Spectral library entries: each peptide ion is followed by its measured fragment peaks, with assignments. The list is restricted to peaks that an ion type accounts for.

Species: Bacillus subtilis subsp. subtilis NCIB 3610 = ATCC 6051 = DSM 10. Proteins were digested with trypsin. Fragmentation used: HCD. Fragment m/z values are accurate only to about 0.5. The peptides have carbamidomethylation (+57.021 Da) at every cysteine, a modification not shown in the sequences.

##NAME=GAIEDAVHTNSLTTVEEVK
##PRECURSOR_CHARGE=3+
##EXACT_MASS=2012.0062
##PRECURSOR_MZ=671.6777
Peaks
242.1 : 27.4 "b3" / 246.2 : 33.1 "y2" / 371.1 : 10.3 "b4" / 375.1 : 14.2 "y3" / 486.1 : 13.9 "b5" / 603.3 : 24.2 "y5" / 679.5 : 42.6 "y12^2+" / 704.3 : 24.2 "y6" / 764.3 : 14.4 "y14^2+" / 805.3 : 43.3 "y7" /
806.2 : 16.2 "y7 isotope" / 821.8 : 26.5 "y15^2+" / 886.6 : 100.0 "y16^2+" / 943.1 : 17.4 "y17^2+" / 1119.5 : 18.6 "y10"
Probability correct: 99%

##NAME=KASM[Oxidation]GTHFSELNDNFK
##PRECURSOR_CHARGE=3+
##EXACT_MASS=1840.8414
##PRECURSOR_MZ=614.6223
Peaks
270.1 : 25.7 "b3-NH3" / 294.2 : 36.7 "y2" / 297.1 : 20.0 "b6^2+" / 408.2 : 42.0 "y3" / 416.1 : 22.9 "b4-H2O" / 482.3 : 27.0 "b9^2+" / 506.2 : 21.4 "y4-NH3" / 546.7 : 29.5 "b10^2+" / 625.9 : 21.2 "y10^2+" / 637.2 : 32.8 "y5" /
718.1 : 100.0 "b13^2+" / 729.3 : 34.5 "b7" / 750.2 : 30.0 "y6" / 821.8 : 19.8 "y14^2+" / 857.4 : 26.0 "y15^2+" / 966.4 : 53.0 "y8" / 1113.3 : 31.3 "y9"
Probability correct: 99%

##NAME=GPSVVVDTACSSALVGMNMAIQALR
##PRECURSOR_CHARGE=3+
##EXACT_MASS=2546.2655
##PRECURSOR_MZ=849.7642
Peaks
242.1 : 24.4 "b3" / 270.1 : 28.6 "y2-H2O or b6^2+" / 288.1 : 28.9 "y2" / 341.2 : 37.9 "b4 or y3-H2O" / 359.3 : 26.1 "y3" / 422.1 : 22.9 "b5-H2O" / 487.2 : 40.9 "y4" / 600.3 : 40.0 "y5" / 671.3 : 54.0 "y6" / 672.4 : 28.1 "y6 isotope" /
802.3 : 27.4 "y7" / 916.8 : 65.4 "y8" / 1047.5 : 20.6 "y9" / 1087.5 : 20.5 "y10-NH3" / 1104.6 : 100.0 "y10" / 1105.5 : 55.6 "y10 isotope"
Probability correct: 99%